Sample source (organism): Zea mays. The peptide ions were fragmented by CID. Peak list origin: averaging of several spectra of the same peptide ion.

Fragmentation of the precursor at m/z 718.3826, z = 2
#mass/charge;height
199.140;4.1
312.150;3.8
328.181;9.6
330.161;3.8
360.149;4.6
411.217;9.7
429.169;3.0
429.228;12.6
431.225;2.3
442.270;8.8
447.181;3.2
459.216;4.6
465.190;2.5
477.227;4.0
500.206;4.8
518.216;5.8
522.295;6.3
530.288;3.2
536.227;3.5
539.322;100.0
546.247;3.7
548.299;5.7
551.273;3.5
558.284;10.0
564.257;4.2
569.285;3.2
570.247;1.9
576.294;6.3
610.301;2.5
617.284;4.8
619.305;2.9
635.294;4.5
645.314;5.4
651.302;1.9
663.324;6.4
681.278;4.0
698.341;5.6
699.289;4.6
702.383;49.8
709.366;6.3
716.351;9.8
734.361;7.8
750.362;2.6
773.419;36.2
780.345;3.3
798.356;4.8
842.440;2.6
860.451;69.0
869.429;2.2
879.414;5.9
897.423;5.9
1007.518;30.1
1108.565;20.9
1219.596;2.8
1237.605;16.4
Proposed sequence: VVETFSAYPPLGR
Estimated probability: 0.99
Calculated mass: 1434.7507 Da
Bonds covered: 8 of 12
Explained peaks: 442.27 = y4; 539.32 = y5 +P; 702.38 = y6 +Y; 773.42 = y7 +A; 860.45 = y8 +S; 1007.52 = y9 +F; 1108.57 = y10 +T; 1237.61 = y11 +E; 619.31 = y11++; 199.14 = b2 +VV; 328.18 = b3 +E; 429.23 = b4 +T; 576.29 = b5 +F; 663.32 = b6 +S; 734.36 = b7 +A; 897.42 = b8 +Y; 522.30 = y5-NH3; 842.44 = y8-H2O; 1219.60 = y11-H2O; 610.30 = y11-H2O++; 411.22 = b4-H2O; 558.28 = b5-H2O; 645.31 = b6-H2O; 716.35 = b7-H2O; 879.41 = b8-H2O; 548.30 = a5; 869.43 = a8; 709.37 = precursor-H2O++; 312.15 = internal VET-H2O; 330.16 = internal VET; 465.19 = internal ETFS; 477.23 = internal VETF